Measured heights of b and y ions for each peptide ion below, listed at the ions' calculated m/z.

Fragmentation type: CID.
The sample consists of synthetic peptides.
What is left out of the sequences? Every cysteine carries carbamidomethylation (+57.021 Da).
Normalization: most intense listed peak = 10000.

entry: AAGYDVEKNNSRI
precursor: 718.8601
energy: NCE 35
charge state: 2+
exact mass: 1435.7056
m/z | abundance | annotation
647.823 | 10000 | y11++
860.458 | 6299 | y7
959.527 | 5801 | y8
731.416 | 3899 | y6
1074.554 | 3799 | y9
683.341 | 2800 | y12++
619.312 | 2000 | y10++
478.193 | 1801 | b5
537.781 | 1700 | y9++
480.267 | 1600 | y8++
603.321 | 800 | y5
577.262 | 700 | b6
706.304 | 700 | b7
1294.639 | 600 | y11
489.278 | 500 | y4
531.746 | 500 | b10++
363.166 | 300 | b4
575.262 | 300 | b11++
1237.617 | 300 | y10
288.203 | 200 | y2
375.235 | 200 | y3
474.725 | 200 | b9++
417.703 | 100 | b8++
1149.517 | 100 | b11

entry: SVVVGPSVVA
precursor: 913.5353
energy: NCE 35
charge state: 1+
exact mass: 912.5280
m/z | abundance | annotation
824.488 | 10000 | b9
725.419 | 8799 | b8
628.366 | 6201 | y7
529.298 | 3999 | y6
727.435 | 2000 | y8
539.319 | 1500 | b6
472.277 | 1400 | y5
626.351 | 900 | b7
442.266 | 200 | b5
826.503 | 200 | y9

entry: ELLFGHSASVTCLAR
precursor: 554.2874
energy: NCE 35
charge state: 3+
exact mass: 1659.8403
m/z | abundance | annotation
620.318 | 10000 | y5
519.271 | 7500 | y4
653.322 | 6816 | y12++
503.286 | 6138 | b4
579.788 | 5908 | y11++
709.864 | 5454 | y13++
310.663 | 5000 | y5++
359.240 | 2500 | y3
246.156 | 1818 | y2
403.713 | 1364 | y7++
521.272 | 1364 | b10++
806.419 | 1364 | y7
243.134 | 1136 | b2
360.197 | 909 | y6++
571.796 | 909 | b11++
719.387 | 909 | y6
766.406 | 682 | y14++
175.119 | 454 | y1
260.139 | 454 | y4++
428.222 | 454 | b8++
482.748 | 454 | y9++
651.811 | 454 | b12++
708.353 | 454 | b13++
356.218 | 227 | b3
439.232 | 227 | y8++
855.436 | 227 | b8
1041.536 | 227 | b10

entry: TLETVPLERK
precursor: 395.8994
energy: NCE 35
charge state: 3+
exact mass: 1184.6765
m/z | abundance | annotation
486.280 | 10000 | y8++
215.139 | 1000 | b2
542.822 | 700 | y9++
421.758 | 600 | y7++
321.700 | 300 | y5++
642.393 | 200 | y5

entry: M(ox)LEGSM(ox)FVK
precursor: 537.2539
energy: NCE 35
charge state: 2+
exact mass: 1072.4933
m/z | abundance | annotation
813.381 | 10000 | y7
684.339 | 8389 | y6
261.127 | 4253 | b2
390.169 | 4138 | b3
927.395 | 2069 | b8
627.317 | 690 | y5
393.250 | 575 | y3
926.465 | 460 | y8
447.191 | 345 | b4
828.327 | 345 | b7
246.181 | 230 | y2
463.736 | 230 | y8++
681.258 | 230 | b6
407.194 | 115 | y7++

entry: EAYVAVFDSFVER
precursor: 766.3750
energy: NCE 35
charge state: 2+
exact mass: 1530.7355
m/z | abundance | annotation
899.426 | 10000 | y7
998.494 | 5000 | y8
1069.531 | 5000 | y9
633.324 | 3799 | b6
534.256 | 2500 | b5
752.357 | 2400 | y6
637.330 | 1899 | y5
550.298 | 1400 | y4
666.335 | 1200 | y11++
1168.600 | 1200 | y10
463.219 | 1000 | b4
403.230 | 800 | y3
895.420 | 800 | b8
982.452 | 800 | b9
364.150 | 700 | b3
780.393 | 700 | b7
535.269 | 600 | y9++
1228.589 | 600 | b11
304.162 | 500 | y2
1129.520 | 500 | b10
1357.631 | 300 | b12
499.751 | 200 | y8++
1331.663 | 100 | y11

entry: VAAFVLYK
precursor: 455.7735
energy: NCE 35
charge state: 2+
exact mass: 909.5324
m/z | abundance | annotation
740.434 | 10000 | y6
171.113 | 2900 | b2
811.471 | 1600 | y7
669.397 | 1500 | y5
242.150 | 800 | b3
310.176 | 800 | y2
522.329 | 600 | y4
389.218 | 500 | b4
423.260 | 500 | y3
601.371 | 500 | b6
764.434 | 400 | b7
370.721 | 300 | y6++
488.287 | 300 | b5
147.113 | 200 | y1
406.239 | 100 | y7++